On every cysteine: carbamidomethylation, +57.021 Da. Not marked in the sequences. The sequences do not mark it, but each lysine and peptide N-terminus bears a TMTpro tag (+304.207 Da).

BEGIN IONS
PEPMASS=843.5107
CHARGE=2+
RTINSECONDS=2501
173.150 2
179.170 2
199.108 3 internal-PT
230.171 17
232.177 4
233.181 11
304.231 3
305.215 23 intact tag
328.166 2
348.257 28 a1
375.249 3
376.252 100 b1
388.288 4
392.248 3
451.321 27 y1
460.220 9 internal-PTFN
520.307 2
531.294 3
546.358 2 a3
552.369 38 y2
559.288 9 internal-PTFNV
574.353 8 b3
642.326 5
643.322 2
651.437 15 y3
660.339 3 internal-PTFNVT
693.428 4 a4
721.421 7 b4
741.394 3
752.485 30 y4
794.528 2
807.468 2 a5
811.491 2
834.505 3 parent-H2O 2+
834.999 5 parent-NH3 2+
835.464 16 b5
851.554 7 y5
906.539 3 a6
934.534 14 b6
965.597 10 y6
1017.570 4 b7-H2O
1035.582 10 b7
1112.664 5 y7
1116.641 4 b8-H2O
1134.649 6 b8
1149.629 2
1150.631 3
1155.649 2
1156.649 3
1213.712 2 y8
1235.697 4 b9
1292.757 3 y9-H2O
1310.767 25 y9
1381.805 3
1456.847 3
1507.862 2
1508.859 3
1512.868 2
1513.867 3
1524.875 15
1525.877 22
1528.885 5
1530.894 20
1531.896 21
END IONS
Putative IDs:
* APTFNVTVTK (confidence 99%)
Chemical formula: C65[13C]14H130N14[15N]4O21; Calculated mass: 1685.0009 Da; Error: +3.5 ppm; Explained intensity: 70%; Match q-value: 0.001; Organism: Homo sapiens; Cleavage: one end was not made by the enzyme

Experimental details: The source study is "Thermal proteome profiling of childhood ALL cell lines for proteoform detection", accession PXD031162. The sample derives from Homo sapiens. Sample conditions: material: cells; health: childhood B cell precursor acute lymphoblastic leukemia; extract: soluble protein after heat treatment; fraction: 57. Proteins were subjected to digestion with trypsin. Fragmentation by HCD; spectra measured on Q Exactive HF.